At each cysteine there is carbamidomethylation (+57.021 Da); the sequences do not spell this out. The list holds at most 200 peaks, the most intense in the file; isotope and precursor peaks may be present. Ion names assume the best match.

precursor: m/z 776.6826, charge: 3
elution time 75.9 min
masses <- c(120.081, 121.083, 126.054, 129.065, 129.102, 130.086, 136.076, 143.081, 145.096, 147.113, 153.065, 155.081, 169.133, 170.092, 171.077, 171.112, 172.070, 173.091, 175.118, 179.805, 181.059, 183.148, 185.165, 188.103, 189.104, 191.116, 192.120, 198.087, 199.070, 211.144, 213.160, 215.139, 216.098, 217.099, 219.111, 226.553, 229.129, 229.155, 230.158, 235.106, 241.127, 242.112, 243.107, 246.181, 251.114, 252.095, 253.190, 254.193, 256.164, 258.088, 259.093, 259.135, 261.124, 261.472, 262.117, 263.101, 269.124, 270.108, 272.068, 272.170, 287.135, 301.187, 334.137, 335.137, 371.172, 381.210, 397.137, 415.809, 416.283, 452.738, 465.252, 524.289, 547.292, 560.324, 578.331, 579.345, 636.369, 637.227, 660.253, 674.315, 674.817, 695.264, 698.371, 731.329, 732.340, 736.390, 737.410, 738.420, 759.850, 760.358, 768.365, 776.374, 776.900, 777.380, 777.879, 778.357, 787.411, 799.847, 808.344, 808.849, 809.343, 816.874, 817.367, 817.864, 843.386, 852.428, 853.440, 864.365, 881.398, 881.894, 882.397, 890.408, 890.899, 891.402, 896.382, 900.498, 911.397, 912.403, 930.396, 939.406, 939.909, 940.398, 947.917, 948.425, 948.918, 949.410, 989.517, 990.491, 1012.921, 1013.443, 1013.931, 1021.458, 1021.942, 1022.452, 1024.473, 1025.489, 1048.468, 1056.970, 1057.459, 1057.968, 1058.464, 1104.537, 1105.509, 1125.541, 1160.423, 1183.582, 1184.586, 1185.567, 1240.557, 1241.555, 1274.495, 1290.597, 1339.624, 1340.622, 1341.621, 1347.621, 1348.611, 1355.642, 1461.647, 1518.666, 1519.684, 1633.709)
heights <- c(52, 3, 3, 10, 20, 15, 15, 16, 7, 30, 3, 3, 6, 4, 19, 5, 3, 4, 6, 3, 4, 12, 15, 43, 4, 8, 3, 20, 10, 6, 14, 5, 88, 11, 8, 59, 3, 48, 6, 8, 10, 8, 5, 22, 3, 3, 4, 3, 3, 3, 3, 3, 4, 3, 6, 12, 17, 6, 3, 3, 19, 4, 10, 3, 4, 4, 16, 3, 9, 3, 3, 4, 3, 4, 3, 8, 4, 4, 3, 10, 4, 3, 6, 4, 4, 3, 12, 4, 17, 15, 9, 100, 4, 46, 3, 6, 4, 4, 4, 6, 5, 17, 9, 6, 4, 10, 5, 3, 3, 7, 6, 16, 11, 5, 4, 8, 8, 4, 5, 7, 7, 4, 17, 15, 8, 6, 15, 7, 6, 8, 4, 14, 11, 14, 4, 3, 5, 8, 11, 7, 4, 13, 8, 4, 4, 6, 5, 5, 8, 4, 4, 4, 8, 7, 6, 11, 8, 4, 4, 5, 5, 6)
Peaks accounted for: y1 at 147.113, y2 at 246.181, y4 at 416.283, y5 at 579.345, y6 at 636.369, y7 at 737.410, y8 at 852.428, y9 at 989.517, y10 at 1104.537, y11 at 1290.597, y12 at 1347.621, y12++ at 674.315, y13 at 1461.647, y13++ at 731.329, y14 at 1518.666, y14++ at 759.850, y15++ at 816.874, y16++ at 890.408, y17++ at 947.917, y18++ at 1021.458, y19++ at 1056.970, b2 at 216.098, b3 at 287.135, y1-H2O at 129.102, y1-NH3 at 130.086, y2-NH3 at 229.155, y15-NH3++ at 808.344, y16-H2O++ at 881.398, y16-NH3++ at 881.894, y17-NH3++ at 939.406, y18-NH3++ at 1012.921, y19-NH3++ at 1048.468, b2-H2O at 198.087, b2-NH3 at 199.070, b3-H2O at 269.124, b3-NH3 at 270.108, a2 at 188.103, a3 at 259.135, int. TA-CO at 145.096, int. TA-H2O at 155.081, int. GL at 171.112, int. NG at 172.070, int. TA at 173.091, int. LV-CO at 185.165, int. AF-CO at 191.116, int. LV at 213.160, int. AF at 219.111, int. FD-CO at 235.106, int. FN at 262.117, int. FD at 263.101, int. AFD at 334.137, Imm-F at 120.081, Imm-Y at 136.076, Imm-F 13C at 121.083, a2 13C at 189.104, int. AF-CO 13C at 192.120, b2 13C at 217.099, y2-NH3 13C at 230.158, int. AFD 13C at 335.137, y12++ 13C at 674.817, y14++ 13C at 760.358, y15-NH3++ 13C at 808.849, y16-NH3++ 13C at 882.397, y17-NH3++ 13C at 939.909, y17++ 13C at 948.425, y17++ 13C2 at 948.918
Top hit: NTAFDFNGNGWDHDTGYGLVK
Confidence in the match: 0.99
Chemical formula: C104H142N28O34
Precursor mass error: +0.7 ppm
Explained intensity: 54%
Bonds covered: 18 of 20
Observed mass: 2327.026 Da
Cleavage: one end was not made by the enzyme

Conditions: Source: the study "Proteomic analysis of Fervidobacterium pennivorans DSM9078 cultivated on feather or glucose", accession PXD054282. Sample organism: Fervidobacterium pennivorans DSM 9078. Experimental condition: strain: DSM 9078; genome: CP003260. For digestion, trypsin was used. Analysis was carried out on Orbitrap Exploris 480.